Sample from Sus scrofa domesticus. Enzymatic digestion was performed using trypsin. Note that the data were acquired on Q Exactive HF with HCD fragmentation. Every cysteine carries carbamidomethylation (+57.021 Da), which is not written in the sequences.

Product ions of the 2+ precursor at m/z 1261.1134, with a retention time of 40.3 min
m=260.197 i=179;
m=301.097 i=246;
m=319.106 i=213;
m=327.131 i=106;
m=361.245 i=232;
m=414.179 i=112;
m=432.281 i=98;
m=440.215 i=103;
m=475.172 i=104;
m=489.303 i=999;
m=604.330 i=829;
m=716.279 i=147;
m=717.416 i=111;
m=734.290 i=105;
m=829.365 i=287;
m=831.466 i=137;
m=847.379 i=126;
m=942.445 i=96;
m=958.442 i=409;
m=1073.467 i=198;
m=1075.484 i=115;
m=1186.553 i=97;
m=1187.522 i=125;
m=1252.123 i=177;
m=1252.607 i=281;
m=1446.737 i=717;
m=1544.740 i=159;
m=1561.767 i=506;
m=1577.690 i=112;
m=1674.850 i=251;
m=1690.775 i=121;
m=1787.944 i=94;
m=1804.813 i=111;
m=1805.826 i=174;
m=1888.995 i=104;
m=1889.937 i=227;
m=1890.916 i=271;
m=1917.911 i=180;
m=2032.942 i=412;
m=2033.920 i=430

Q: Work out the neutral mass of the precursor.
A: A neutral mass of 2520.212 Da follows from (m/z − 1.00728) × 2.

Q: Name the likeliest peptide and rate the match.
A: GTCWQTIIDGRCEININ(deam)GATLK (prob. 99%)

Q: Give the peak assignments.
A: 260.197 = y2, 301.097 = b3-H2O, 319.106 = b3, 361.245 = y3, 432.281 = y4, 489.303 = y5, 604.330 = y6, 716.279 = b6-H2O, 717.416 = y7, 734.290 = b6, 829.365 = b7-H2O, 831.466 = y8, 847.379 = b7, 942.445 = b8-H2O, 1075.484 = b9, 1252.123 = precursor-H2O²⁺, 1252.607 = precursor-NH3²⁺, 1446.737 = y13, 1544.740 = y14-NH3, 1561.767 = y14, 1577.690 = b13, 1674.850 = y15, 1690.775 = b14, 1787.944 = y16, 1804.813 = b15, 1805.826 = b15 13C, 1888.995 = y17, 1917.911 = b16, 2032.942 = b17

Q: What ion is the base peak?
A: The peak at m/z 489.303 comes from y5, that is, the last 5 residues (GATLK), charge 1+.

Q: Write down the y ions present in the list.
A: y2, y3, y4, y5, y6, y7, y8, y13, y14, y15, y16 and y17.

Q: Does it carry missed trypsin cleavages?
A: The number of missed sites is 1: after R11.

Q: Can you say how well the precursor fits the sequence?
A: The theoretical m/z is 1261.1123, which gives an error of +0.9 ppm.